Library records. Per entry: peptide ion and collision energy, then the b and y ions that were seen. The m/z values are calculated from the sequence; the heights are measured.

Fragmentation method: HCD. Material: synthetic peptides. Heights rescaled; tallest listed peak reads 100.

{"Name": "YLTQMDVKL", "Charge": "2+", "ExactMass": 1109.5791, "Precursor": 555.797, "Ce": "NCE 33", "peakList": [[132.102,6,"y1"],[260.197,46,"y2"],[277.155,38,"b2"],[359.265,36,"y3"],[378.202,6,"b3"],[417.723,2,"y7^2+"],[474.292,12,"y4"],[490.250,1,"b8^2+"],[506.261,3,"b4"],[605.333,26,"y5"],[733.391,14,"y6"],[752.328,3,"b6"],[834.439,100,"y7"],[947.523,17,"y8"]]}

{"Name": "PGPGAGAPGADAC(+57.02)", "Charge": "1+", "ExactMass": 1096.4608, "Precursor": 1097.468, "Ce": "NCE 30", "peakList": [[155.081,3,"b2"],[179.048,2,"y1"],[309.156,5,"b4"],[365.113,1,"y3"],[380.193,14,"b5"],[436.150,1,"y4"],[437.214,6,"b6"],[508.251,45,"b7"],[590.224,100,"y6"],[605.304,4,"b8"],[661.261,9,"y7"],[662.326,2,"b9"],[718.282,4,"y8"],[733.363,8,"b10"],[789.320,1,"y9"],[848.390,18,"b11"],[919.427,6,"b12"],[943.394,22,"y11"],[1000.415,7,"y12"]]}

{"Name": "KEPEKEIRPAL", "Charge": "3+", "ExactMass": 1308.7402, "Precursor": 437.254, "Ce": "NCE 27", "peakList": [[132.102,14,"y1"],[203.139,1,"y2"],[258.145,7,"b2"],[300.192,8,"y3"],[355.198,12,"b3"],[371.193,8,"b6^2+"],[413.761,14,"y7^2+"],[427.735,3,"b7^2+"],[456.293,19,"y4"],[478.282,3,"y8^2+"],[484.240,20,"b4"],[505.785,4,"b8^2+"],[526.809,100,"y9^2+"],[569.377,50,"y5"],[589.830,17,"b10^2+"],[591.330,20,"y10^2+"],[612.335,7,"b5"],[698.420,43,"y6"],[741.378,1,"b6"],[826.515,8,"y7"],[955.557,3,"y8"]]}

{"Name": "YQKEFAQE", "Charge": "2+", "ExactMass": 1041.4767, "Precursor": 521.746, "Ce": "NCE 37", "peakList": [[148.060,100,"y1"],[275.137,4,"b4^2+"],[276.119,26,"y2"],[292.129,81,"b2"],[348.671,4,"b5^2+"],[384.190,6,"b6^2+"],[420.224,11,"b3"],[440.214,12,"y7^2+"],[494.225,6,"y4"],[549.267,47,"b4"],[696.335,28,"b5"],[751.362,54,"y6"],[767.372,21,"b6"],[879.421,7,"y7"]]}

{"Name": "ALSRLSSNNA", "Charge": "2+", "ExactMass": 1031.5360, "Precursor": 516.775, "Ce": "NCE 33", "peakList": [[185.128,48,"b2"],[204.098,27,"y2"],[272.160,3,"b3"],[318.141,3,"y3"],[405.173,1,"y4"],[415.230,6,"b8^2+"],[428.262,20,"b4"],[472.251,11,"b9^2+"],[541.346,19,"b5"],[628.378,37,"b6"],[715.410,27,"b7"],[829.453,100,"b8"],[848.422,42,"y8"],[943.496,7,"b9"],[961.506,2,"y9"]]}